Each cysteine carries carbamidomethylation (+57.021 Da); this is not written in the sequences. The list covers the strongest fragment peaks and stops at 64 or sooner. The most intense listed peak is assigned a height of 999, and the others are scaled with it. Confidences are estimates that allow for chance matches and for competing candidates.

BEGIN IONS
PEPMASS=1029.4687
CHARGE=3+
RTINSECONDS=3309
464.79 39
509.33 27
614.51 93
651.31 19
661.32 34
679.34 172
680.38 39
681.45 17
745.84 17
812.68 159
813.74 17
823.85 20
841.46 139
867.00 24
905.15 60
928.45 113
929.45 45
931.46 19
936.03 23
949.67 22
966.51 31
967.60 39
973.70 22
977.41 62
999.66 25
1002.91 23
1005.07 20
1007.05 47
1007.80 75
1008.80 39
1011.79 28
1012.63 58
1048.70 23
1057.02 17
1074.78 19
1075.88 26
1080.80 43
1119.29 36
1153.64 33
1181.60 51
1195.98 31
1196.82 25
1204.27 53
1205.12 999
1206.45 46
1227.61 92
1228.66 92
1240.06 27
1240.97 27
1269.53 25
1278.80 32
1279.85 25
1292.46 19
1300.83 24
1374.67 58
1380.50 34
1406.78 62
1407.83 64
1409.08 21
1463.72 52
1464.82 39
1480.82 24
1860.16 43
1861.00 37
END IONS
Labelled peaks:
y10^2 464.79
y13^2 614.51
b8-H2O 661.32
b8 679.34
b8 isotope 680.38
y17^2 812.68
y19^2 905.15
y10 928.45
y10 isotope 929.45
y13 1227.61
y26^2 1240.06
b14 1278.80
b14 isotope 1279.85
b15 1406.78
b15 isotope 1407.83
b16 1463.72
b16 isotope 1464.82
Putative IDs: {"GLP(ox)GPP(ox)GAP(ox)GPQGFQGPP(ox)GEP(ox)GEPGGSGP(ox)MGPR": "long shot, 20%", "GLP(ox)GPP(ox)GAP(ox)GPQGFQGP(ox)PGEP(ox)GEP(ox)GGSGPMGPR": "long shot, 10%"}
Positional isomers that this scan does not fully resolve.
Measured neutral mass: 3085.384 Da

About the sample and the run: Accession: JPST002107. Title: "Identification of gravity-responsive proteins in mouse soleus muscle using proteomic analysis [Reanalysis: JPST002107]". The sample was taken from Mus musculus. Cleavage enzyme: trypsin. Instrument | LTQ Orbitrap Elite. Expect fragment mass errors of up to 0.5 m/z.